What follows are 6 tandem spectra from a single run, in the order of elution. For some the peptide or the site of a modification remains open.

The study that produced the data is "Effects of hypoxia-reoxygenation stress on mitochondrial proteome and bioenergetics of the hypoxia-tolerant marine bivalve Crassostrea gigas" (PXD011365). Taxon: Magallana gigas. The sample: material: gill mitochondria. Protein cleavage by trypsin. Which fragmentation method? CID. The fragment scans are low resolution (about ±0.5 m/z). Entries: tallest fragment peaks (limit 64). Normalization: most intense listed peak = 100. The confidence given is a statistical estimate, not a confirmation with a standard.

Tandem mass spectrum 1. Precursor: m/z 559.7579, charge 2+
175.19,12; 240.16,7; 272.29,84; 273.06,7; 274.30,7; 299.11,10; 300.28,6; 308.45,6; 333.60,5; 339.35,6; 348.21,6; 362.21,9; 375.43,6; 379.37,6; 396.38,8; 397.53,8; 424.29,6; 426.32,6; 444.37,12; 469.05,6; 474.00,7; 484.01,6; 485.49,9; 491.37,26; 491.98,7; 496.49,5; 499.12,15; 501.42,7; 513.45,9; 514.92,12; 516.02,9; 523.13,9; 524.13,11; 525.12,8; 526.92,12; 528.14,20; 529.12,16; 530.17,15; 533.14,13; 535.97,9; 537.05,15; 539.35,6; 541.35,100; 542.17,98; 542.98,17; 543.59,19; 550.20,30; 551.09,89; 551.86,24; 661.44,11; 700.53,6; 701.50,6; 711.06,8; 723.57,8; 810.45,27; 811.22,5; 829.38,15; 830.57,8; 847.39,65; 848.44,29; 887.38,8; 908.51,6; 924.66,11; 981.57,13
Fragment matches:
ion	m/z
y1 +R	175.19
y2 +P	272.29
y6++	362.21
y7 +S	810.45
y9 +GN	981.57
y9++	491.37
b5	533.14
b6 +Q	661.44
b8 +GE	847.39
b8-H2O	829.38
precursor-H2O++	551.09
b8-H2O M+1	830.57
b8 M+1	848.44
First choice: HGNSHQGEPR, probability 95%
Calculated mass: 1117.5013 Da
Mass error: -0.1 ppm
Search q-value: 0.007
Neutral mass: 1117.501 Da

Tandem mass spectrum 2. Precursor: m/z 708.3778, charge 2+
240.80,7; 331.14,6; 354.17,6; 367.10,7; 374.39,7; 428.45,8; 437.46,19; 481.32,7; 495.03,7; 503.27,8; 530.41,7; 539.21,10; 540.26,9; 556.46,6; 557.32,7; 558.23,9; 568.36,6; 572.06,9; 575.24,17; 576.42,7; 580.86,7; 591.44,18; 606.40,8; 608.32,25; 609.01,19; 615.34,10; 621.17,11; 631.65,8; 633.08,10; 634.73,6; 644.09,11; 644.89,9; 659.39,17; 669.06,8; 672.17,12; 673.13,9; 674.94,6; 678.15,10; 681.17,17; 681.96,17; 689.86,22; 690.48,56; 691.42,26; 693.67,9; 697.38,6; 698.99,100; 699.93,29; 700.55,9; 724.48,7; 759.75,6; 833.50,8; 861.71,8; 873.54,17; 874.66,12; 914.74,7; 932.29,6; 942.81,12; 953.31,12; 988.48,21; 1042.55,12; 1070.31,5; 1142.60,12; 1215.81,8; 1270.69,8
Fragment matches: nothing assigned
First choice: no reliable match
Neutral mass: 1414.741 Da

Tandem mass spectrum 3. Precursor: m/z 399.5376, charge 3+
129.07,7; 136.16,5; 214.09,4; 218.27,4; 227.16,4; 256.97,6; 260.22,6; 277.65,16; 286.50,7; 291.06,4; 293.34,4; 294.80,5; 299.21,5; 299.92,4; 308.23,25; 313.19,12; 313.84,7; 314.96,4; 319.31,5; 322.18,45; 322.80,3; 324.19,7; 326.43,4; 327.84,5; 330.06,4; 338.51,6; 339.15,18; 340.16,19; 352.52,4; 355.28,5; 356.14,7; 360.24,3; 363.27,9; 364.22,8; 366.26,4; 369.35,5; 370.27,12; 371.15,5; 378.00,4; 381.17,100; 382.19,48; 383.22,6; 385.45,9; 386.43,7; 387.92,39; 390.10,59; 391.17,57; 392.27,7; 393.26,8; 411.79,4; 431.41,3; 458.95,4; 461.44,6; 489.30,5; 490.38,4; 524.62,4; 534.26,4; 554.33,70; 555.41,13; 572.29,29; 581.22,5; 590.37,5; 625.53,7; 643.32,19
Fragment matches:
ion	m/z
y2 +IK	260.22
y4 +YM	554.33
y6++ +NA	370.27
b5	572.29
b6 +A	643.32
b6++	322.18
b2-NH3	227.16
y4++ or b5-H2O++	277.65
y5++ or b6-H2O++	313.19
Imm-Y	136.16
y4 M+1	555.41
First choice: KDVDNAYMIK, probability 90%
Calculated mass: 1195.5907 Da
Mass error: +0.2 ppm
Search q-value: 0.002
Neutral mass: 1195.591 Da

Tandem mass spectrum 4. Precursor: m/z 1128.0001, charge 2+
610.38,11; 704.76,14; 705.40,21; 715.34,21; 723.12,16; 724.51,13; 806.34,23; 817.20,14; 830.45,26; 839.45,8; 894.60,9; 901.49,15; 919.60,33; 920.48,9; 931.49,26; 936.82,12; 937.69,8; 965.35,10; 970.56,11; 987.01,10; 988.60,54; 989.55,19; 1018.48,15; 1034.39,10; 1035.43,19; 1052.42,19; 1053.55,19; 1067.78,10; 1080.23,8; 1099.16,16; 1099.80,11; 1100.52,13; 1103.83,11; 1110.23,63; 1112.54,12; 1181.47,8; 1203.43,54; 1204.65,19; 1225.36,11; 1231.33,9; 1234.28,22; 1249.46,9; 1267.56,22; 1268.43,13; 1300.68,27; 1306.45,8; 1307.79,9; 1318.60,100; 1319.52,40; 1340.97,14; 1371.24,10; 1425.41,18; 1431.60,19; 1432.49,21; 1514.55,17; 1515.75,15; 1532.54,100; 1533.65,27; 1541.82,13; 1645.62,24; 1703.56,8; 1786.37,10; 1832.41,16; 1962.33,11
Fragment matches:
ion	m/z
y5	715.34
y6 +D	830.45
y7 +T	931.49
y8 +G	988.60
y10 +SQ	1203.43
y11 +D	1318.60
y12 +L	1431.60
y13 +T	1532.54
y14 +I	1645.62
b5	610.38
b6 +I	723.12
b9 +TLD	1052.42
b11 +SQ	1267.56
b15	1703.56
b6-H2O	705.40
b7-H2O	806.34
b8-H2O	919.60
b9-H2O	1034.39
b11-H2O	1249.46
b12-H2O	1306.45
b8-H2O M+1	920.48
y8 M+1	989.55
b11 M+1	1268.43
y11 M+1	1319.52
y12 M+1	1432.49
y13 M+1	1533.65
First choice: YTDTEITLDSQGTDYEEFK, probability 99%
Calculated mass: 2253.9801 Da
Mass error: +2.5 ppm
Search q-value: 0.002
Neutral mass: 2253.986 Da

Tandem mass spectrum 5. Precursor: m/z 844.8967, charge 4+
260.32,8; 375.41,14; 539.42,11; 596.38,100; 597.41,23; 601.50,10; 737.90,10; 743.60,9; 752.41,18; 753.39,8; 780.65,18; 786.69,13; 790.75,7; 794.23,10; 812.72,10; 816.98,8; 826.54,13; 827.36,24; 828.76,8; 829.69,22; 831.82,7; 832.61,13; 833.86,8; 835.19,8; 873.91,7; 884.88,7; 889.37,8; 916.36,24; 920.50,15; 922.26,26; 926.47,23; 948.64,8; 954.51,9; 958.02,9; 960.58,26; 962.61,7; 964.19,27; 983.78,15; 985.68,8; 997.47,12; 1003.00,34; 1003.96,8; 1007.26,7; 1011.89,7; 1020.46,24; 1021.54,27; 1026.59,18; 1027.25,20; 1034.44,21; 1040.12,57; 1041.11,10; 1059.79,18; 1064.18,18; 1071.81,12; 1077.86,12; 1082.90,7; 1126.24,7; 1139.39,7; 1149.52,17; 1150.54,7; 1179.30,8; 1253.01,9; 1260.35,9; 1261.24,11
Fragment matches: nothing assigned
First choice: none found
Neutral mass: 3375.558 Da

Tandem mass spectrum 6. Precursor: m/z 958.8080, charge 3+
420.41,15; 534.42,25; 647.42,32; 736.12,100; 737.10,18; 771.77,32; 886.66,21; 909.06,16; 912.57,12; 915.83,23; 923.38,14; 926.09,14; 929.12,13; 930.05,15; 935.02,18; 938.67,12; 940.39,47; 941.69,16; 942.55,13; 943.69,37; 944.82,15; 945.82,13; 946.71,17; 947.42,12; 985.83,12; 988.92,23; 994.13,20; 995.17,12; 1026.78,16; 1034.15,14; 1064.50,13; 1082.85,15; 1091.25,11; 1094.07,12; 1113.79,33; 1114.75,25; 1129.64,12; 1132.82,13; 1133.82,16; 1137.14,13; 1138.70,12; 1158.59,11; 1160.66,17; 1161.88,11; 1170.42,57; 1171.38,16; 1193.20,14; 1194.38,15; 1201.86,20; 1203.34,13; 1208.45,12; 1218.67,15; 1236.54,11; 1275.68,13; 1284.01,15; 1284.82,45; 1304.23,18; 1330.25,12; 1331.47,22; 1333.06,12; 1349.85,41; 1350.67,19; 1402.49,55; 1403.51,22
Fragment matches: nothing assigned
First choice: no reliable match
Neutral mass: 2873.402 Da